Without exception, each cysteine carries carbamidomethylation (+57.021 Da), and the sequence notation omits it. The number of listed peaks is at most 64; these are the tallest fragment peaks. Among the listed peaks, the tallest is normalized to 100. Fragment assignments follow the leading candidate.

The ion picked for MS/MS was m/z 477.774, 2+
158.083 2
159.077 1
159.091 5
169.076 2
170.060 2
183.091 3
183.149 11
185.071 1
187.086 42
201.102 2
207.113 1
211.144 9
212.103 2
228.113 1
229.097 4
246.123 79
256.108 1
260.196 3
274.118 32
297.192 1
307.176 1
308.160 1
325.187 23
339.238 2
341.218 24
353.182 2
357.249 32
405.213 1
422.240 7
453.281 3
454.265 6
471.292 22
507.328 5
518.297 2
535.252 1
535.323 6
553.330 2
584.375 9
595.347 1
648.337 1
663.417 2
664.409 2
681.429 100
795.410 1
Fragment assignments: 159.091 = immonium W; 183.149 = int PI-CO; 211.144 = int PI; 212.103 = int NP; 246.123 = a_2; 256.108 = b_2-H2O; 260.196 = y_2; 274.118 = b_2; 325.187 = int PIN; 339.238 = y_3-H2O; 341.218 = y_6^2+; 357.249 = y_3; 422.240 = int PINP; 453.281 = y_4-H2O; 454.265 = y_4-NH3; 471.292 = y_4; 535.323 = int PINPL; 584.375 = y_5; 681.429 = y_6
Peptide candidates: {"SWPINPLK": 0.99}
Share of listed intensity explained: 81%
Backbone bonds with an ion: 5 of 7
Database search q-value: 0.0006
Taxon: Aquifex aeolicus
Order not fixed by the main ion series: S1-W2, L7-K8

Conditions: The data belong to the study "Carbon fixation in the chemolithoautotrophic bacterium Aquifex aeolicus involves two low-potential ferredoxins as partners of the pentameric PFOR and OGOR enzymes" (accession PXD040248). Sample from Aquifex aeolicus. Experimental condition: strain: VF5; material: cells; medium: SME mineral medium with thiosulfate under H2/CO2; time: late exponential phase; extract: total protein extract (5% SDS), S-Trap digestion. Protease for the digest: trypsin. Acquisition details: instrument Q Exactive, fragmentation HCD.